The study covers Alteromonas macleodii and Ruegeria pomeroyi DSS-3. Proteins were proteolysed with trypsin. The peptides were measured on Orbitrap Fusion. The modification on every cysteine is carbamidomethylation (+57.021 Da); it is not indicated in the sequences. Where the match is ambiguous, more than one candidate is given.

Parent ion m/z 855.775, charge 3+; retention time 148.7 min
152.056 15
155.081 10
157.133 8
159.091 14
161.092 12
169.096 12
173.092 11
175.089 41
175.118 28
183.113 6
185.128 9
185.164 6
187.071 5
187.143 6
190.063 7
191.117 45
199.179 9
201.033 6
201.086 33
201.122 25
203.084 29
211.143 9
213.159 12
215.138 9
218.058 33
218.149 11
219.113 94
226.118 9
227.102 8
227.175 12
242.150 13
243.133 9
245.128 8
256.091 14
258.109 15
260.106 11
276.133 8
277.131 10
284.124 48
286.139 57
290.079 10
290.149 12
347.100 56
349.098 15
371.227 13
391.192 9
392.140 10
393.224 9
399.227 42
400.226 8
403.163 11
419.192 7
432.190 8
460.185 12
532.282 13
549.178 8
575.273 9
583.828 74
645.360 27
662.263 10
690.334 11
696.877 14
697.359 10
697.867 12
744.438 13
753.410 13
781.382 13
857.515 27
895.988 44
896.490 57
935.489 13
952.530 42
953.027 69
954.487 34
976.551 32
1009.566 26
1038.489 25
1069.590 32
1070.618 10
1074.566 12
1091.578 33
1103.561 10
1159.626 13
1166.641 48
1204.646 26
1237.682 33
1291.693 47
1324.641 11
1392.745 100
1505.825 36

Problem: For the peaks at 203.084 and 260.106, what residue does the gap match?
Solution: Peak-to-peak difference 57.022; matches glycine (G), residue mass 57.021.

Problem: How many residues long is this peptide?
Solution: Residues: 24.

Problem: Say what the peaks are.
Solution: y2 +AK (218.149), y9 (976.551), y10 +D (1091.578), y11 +L (1204.646), y12 +S (1291.693), y13 +T (1392.745), y13^2 (696.877), y14 +I (1505.825), y14^2 (753.410), y17^2 +GDI (895.988), y18^2 +I (952.530), b2 +AM (203.084), b3 +G (260.106), b5 +CE (549.178), b6 +I (662.263), y2-NH3 (201.122), y10-NH3 (1074.566), a2 (175.089), int(IGD) (286.139), int(GCE) (347.100), int(MGC) (349.098), int(CEI) (403.163), int(GCEI) (460.185), y17^2 isotope (896.490), y18^2 isotope (953.027)

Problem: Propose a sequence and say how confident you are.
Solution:
- AMGCEIIGDIITSLDTSARPFVAK: confident
Another precursor seems to contribute: FAAEGSPADCVLAGLHDVMKDAPPDLVLSGVNR (4+, m/z 856.17): y1 (175.118), b2 (219.113), b3 (290.149), b4 (419.192), y5 (532.282), y7 (744.438), y8 (857.515), y10 (1069.590), y12 (1237.682)